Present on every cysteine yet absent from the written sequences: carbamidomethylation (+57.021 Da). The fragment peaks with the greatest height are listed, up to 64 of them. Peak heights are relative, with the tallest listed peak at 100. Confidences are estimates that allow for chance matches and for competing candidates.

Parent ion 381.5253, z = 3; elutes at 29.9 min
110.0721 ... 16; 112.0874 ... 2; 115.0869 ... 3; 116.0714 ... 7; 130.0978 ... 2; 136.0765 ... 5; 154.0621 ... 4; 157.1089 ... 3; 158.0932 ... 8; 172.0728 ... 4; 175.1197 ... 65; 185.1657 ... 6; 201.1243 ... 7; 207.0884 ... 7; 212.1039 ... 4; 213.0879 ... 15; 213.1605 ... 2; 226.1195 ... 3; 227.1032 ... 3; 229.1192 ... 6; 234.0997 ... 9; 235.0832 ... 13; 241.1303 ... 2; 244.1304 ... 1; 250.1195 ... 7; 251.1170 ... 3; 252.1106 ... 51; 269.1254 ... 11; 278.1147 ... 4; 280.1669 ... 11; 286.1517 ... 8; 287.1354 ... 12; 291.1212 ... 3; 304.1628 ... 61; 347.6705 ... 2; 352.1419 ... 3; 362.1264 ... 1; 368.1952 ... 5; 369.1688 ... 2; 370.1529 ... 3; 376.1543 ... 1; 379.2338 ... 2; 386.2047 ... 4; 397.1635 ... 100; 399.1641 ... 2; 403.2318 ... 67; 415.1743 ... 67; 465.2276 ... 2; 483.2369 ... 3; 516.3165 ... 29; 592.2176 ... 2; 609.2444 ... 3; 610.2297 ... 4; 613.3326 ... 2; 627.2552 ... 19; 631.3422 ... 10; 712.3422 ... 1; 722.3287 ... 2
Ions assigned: {"110.0721": "Imm-H", "112.0874": "Imm-R-17", "136.0765": "Imm-Y", "157.1089": "y1-18", "158.0932": "y1-17", "175.1197": "y1", "185.1657": "internal LV-28", "201.1243": "internal DL-28", "213.0879": "internal PD", "213.1605": "internal LV", "229.1192": "internal DL", "234.0997": "b2-18", "235.0832": "b2-17", "250.1195": "internal NY-28", "252.1106": "b2", "278.1147": "internal NY", "286.1517": "y2-18", "287.1354": "y2-17", "304.1628": "y2", "376.1543": "internal YPD", "386.2047": "y3-17", "397.1635": "b3-18", "403.2318": "y3", "415.1743": "b3", "516.3165": "y4", "609.2444": "b5-18", "610.2297": "b5-17", "613.3326": "y5-18", "627.2552": "b5", "631.3422": "y5", "722.3287": "b6-18"}
Sequences that fit:
1. HNYPDLVER (0.99)
Modified residues: none; Bonds covered: 7 of 8; Protein match: Opioid growth factor receptor (OGFR, Q9NZT2); Residues: 77-85; Protein's organism: Homo sapiens; Observed mass: 1141.554 Da; Order not fixed by the main ion series: H1-N2

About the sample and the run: In terms of species, the sample is from Homo sapiens. Digestion was done with trypsin. Fragmentation mode: HCD.